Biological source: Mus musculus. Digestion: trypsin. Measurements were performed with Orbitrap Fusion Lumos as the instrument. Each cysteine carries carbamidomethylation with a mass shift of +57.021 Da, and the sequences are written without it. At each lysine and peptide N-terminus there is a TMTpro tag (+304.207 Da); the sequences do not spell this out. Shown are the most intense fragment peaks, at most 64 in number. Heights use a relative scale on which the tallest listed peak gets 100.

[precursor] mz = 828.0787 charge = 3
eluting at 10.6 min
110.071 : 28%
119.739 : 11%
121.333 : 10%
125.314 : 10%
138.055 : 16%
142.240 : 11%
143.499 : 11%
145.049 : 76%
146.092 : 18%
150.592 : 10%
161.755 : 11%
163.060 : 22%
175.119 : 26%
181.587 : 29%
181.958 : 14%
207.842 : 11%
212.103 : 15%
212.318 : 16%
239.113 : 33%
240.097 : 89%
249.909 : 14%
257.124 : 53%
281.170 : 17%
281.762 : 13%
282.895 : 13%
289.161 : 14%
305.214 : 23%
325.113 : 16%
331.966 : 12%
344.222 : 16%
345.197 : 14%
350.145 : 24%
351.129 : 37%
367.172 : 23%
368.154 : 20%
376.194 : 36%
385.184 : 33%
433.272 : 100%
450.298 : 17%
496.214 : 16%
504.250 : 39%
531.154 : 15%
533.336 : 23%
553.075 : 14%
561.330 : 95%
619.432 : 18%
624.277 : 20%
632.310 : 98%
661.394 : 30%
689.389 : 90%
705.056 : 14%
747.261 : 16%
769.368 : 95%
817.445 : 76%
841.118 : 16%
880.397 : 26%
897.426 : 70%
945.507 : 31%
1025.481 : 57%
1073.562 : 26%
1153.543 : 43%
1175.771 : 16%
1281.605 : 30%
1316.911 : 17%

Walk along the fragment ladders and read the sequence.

Precursor at m/z 828.0787 and 3+, hence neutral mass 2481.214 Da.

y series (read from the C-terminus; start 19.018, water plus a proton):
y1 175.119: +156.101 = R
y2 289.161: +114.042 = N
y3 376.194: +87.033 = S
y4 504.250: +128.056 = Q
y5 632.310: +128.060 = Q
y6 769.368: +137.058 = H
y7 897.426: +128.058 = Q
y8 1025.481: +128.055 = Q
y9 1153.543: +128.062 = Q
y10 1281.605: +128.062 = Q
From the last y ion to the whole peptide (MH+): 1200.62 = an unresolved gap

b ladder as read from the N-terminus, with a proton (1.007) as the base:
b1 433.272: +432.265 = Q with the terminal +304.21
b2 561.330: +128.058 = Q
b3 689.389: +128.059 = Q
b4 817.445: +128.056 = Q
b5 945.507: +128.062 = Q
b6 1073.562: +128.055 = Q

The complement of y 1281.605 lies 128.06 from b 1073.562: Q

The matching sequence is QQQQQQQQQQQHQQSNR, which has a calculated mass of 2481.214 Da.

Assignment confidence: very strong, 99%
Marked peaks: {"imm(H)": 110.071, "y1": 175.119, "internal QQ": 257.124, "y2": 289.161, "cleaved tag": 305.214, "y3": 376.194, "y6++": 385.184, "b1": 433.272, "y4": 504.250, "a2": 533.336, "b2": 561.330, "y5": 632.310, "a3": 661.394, "b3": 689.389, "y6": 769.368, "b4": 817.445, "y7-NH3": 880.397, "y7": 897.426, "b5": 945.507, "y8": 1025.481, "b6": 1073.562, "y9": 1153.543, "y10": 1281.605}